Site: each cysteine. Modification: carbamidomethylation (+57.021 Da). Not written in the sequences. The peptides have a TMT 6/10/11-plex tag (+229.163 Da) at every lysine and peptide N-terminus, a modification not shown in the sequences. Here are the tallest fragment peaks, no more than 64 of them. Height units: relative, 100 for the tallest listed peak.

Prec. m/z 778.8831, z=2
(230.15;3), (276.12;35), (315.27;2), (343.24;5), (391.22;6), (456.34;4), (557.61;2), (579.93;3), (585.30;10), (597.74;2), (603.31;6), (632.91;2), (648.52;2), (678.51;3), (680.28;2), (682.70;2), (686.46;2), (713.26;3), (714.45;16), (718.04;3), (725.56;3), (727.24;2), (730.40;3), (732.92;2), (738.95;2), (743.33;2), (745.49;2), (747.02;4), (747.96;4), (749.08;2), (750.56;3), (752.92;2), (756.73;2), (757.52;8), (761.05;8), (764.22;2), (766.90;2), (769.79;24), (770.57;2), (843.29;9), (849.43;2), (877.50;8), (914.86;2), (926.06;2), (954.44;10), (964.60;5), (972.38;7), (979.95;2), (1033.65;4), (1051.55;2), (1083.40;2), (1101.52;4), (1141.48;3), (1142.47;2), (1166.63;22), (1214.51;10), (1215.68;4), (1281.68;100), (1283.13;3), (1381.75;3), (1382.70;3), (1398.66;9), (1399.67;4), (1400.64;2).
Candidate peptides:
* LLEEYSSDDTR	0.99
Mods: only the fixed ones; Formula: C63[13C]4H106N15[15N]O26; Calculated mass: 1555.7569 Da; Matched intensity: 71%; Bond coverage: 10 of 10; Protein's organism: Rattus norvegicus; Stretches of unproven order: none
Assignments: y2 276.12; y3 391.22; y6 680.28; y7 843.29; y8 972.38; y9 1101.52; y10 1214.51; b1 343.24; b2 456.34; b3 585.30; b4 714.45; b5 877.50; b6 964.60; b7 1051.55; b8 1166.63; b9 1281.68; b10 1382.70; y8-H2O 954.44; y9-H2O 1083.40; b7-H2O 1033.65; a1 315.27; a4 686.46; precursor-H2O²⁺ 769.79; y10+i 1215.68

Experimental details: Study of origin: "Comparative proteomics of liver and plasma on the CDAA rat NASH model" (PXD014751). This sample is of Rattus norvegicus origin. The sample: strain: Han Wistar (RjHan:WI); time: 12 weeks on diet; diet: CDAA and CSAA animals mixed in one TMT plex. Protein digestion was performed with trypsin. Run on Orbitrap Fusion Lumos, fragmented with CID. Fragments were measured at unit resolution, so match them within 0.5 m/z.